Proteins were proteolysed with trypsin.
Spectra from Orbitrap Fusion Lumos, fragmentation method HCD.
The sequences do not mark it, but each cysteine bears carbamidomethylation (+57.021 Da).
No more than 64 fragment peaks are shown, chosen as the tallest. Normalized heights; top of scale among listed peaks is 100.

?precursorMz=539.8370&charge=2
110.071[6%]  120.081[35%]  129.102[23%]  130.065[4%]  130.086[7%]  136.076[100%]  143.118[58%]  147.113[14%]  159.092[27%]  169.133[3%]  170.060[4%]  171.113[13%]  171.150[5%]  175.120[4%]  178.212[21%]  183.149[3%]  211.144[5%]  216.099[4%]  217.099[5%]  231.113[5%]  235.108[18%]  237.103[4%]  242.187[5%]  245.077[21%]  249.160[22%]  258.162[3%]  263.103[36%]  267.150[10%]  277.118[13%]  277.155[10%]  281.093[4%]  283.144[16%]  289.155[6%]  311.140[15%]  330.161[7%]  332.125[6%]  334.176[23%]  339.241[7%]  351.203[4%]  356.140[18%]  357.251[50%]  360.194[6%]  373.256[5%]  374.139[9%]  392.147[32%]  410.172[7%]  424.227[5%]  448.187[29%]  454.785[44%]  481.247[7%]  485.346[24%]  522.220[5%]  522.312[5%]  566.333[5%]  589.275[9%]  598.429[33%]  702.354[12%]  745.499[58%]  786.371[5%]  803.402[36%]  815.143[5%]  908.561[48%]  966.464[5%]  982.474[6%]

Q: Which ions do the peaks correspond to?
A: 147.113 (y(1)), 357.251 (y(3)), 485.346 (y(4)), 598.429 (y(5)), 745.499 (y(6)), 373.256 (y(6)++), 908.561 (y(7)), 454.785 (y(7)++), 171.113 (b(2)), 334.176 (b(3)), 481.247 (b(4)), 129.102 (y(1)-H2O), 130.086 (y(1)-NH3), 242.187 (y(2)-H2O), 339.241 (y(3)-H2O), 143.118 (a(2)), 183.149 (int(PL-CO)), 211.144 (int(PL)), 249.160 (int(LY-CO)), 277.155 (int(LY)), 283.144 (int(YF-CO)), 311.140 (int(YF)), 424.227 (int(LYF)), 120.081 (F immonium), 136.076 (Y immonium)

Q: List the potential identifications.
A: GLYFIKPLK, 99%

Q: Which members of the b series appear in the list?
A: b2, b3 and b4.

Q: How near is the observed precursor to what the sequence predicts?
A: Using the theoretical m/z of 539.8366, one obtains an error of +0.7 ppm.

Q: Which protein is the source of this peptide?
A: Fibrinogen gamma chain (EGK_16177, F6UYY8), residues 191 to 199 (not unique: other genes encoding it, 1).

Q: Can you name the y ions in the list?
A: y1, y3, y4, y5, y6 and y7.